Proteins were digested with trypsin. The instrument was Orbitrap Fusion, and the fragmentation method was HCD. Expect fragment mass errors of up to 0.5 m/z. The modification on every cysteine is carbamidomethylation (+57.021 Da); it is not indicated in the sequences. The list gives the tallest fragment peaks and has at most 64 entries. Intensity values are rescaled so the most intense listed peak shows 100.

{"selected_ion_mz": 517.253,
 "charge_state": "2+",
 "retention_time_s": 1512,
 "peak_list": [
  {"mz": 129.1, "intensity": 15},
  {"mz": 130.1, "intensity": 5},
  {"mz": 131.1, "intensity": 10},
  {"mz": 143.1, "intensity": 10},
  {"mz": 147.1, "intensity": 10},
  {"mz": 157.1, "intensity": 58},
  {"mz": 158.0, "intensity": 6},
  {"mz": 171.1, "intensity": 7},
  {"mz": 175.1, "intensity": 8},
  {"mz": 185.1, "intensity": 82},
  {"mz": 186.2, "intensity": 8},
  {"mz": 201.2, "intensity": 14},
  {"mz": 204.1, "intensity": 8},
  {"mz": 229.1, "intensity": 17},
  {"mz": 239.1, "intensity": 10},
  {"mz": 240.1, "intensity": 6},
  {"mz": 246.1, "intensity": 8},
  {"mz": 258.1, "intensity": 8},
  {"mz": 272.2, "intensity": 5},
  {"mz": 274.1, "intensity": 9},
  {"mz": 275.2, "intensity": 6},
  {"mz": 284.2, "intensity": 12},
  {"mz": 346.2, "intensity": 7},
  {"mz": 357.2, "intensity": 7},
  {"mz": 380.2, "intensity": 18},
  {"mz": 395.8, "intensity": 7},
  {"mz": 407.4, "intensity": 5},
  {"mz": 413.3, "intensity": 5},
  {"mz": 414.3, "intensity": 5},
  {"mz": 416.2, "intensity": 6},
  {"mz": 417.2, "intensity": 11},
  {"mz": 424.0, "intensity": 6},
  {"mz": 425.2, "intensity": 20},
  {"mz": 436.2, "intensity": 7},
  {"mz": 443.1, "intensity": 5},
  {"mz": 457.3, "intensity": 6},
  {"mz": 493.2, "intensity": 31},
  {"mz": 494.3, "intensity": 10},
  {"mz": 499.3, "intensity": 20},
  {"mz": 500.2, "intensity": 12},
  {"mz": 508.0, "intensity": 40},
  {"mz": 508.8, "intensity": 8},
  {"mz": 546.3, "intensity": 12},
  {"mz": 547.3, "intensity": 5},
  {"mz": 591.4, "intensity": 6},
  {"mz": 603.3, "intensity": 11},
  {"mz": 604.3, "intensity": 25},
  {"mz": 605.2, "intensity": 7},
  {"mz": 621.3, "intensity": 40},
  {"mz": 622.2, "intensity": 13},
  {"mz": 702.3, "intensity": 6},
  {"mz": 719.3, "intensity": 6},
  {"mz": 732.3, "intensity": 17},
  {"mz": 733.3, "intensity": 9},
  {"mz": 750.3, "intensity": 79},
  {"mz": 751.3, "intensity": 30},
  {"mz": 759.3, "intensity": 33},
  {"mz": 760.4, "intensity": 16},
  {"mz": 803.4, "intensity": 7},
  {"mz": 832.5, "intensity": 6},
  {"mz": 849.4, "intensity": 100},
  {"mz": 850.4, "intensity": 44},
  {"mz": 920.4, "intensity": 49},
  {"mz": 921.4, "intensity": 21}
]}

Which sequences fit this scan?
LAVEQGCEK 99%

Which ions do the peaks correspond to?
y1 (147.1), y3 (436.2), y4 (493.2), y5 (621.3), y6 (750.3), y7 (849.4), y7 2+ (425.2), y8 (920.4), b2 (185.1), b3 (284.2), b4 (413.3), y1-H2O (129.1), y2-H2O (258.1), y5-H2O (603.3), y5-NH3 (604.3), y6-H2O (732.3), a2 (157.1), prec-H2O 2+ (508.0), y4 13C (494.3), y5-NH3 13C (605.2), y5 13C (622.2), y6 13C (751.3), y7 13C (850.4), y8 13C (921.4)